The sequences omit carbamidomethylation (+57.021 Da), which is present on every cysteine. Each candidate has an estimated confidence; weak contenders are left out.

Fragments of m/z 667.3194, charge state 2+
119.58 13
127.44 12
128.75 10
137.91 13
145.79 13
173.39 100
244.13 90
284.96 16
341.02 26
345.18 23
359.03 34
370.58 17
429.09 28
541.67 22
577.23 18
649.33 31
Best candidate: MTTQDVEAITPQ
Posterior probability: 0.90
Chemical formula: C55H92N14O22S
Mass error: +0.8 ppm
Bond coverage: 3 of 11
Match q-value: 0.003
From protein: DNA-directed RNA polymerase subunit beta (rpoB, A0A0D8FWV3)
Protein positions: 369-380
Neutral mass: 1332.624 Da
Residues whose order the peaks leave open: M1-D5, V6-I9, P11-Q12
Marked peaks:
119.58 13 none
127.44 12 none
128.75 10 none
137.91 13 none
145.79 13 none
173.39 100 none
244.13 90 y(2)
284.96 16 none
341.02 26 none
345.18 23 y(3)
359.03 34 none
370.58 17 none
429.09 28 none
541.67 22 none
577.23 18 b(5)
649.33 31 none

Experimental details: The origin of the sample is Ferrimicrobium acidiphilum DSM 19497. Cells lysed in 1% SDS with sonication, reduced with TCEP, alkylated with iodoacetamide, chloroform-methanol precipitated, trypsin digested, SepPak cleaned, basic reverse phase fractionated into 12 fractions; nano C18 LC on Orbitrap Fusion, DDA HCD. Recorded for this sample: run type: fraction series; strain: DSM 19497; material: cells; fraction: basic reverse phase fraction 05. Protein digestion was performed with trypsin. Acquisition: HCD on Orbitrap Fusion.